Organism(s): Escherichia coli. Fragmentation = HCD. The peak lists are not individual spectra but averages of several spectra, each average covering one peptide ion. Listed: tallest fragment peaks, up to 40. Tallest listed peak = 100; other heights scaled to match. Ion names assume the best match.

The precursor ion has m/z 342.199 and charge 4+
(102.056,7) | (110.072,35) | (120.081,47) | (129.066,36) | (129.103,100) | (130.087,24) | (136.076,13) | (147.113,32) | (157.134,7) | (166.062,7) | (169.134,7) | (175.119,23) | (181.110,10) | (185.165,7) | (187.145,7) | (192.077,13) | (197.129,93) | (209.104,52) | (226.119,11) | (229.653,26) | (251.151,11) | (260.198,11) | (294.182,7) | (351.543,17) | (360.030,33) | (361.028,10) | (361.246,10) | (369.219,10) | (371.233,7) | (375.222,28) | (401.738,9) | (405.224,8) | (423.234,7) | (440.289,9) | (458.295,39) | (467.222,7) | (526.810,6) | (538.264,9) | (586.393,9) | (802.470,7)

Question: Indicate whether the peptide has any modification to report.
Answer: None.

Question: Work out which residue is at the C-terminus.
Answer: Residue: lysine (K).

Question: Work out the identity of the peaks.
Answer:
| m/z | ion |
|---|---|
| 147.113 | y1 |
| 260.198 | y2 |
| 361.246 | y3 |
| 458.295 | y4 |
| 229.653 | y4²⁺ |
| 586.393 | y5 |
| 802.470 | y7 |
| 401.738 | y7²⁺ |
| 526.810 | y9²⁺ |
| 351.543 | y9³⁺ |
| 375.222 | y10³⁺ |
| 226.119 | b4²⁺ |
| 129.103 | y1-H2O |
| 130.087 | y1-NH3 |
| 440.289 | y4-H2O |
| 102.056 | a1 |
| 423.234 | int(AHLT) |
| 467.222 | int(HLTD) |
| 110.072 | Imm-H |

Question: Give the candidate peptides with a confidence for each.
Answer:
1) EIAHLTDKPTLK - 99%

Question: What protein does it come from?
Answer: Protoporphyrinogen IX dehydrogenase [quinone] (hemG, P0ACB4), residues 170 to 181.

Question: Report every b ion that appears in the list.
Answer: b4.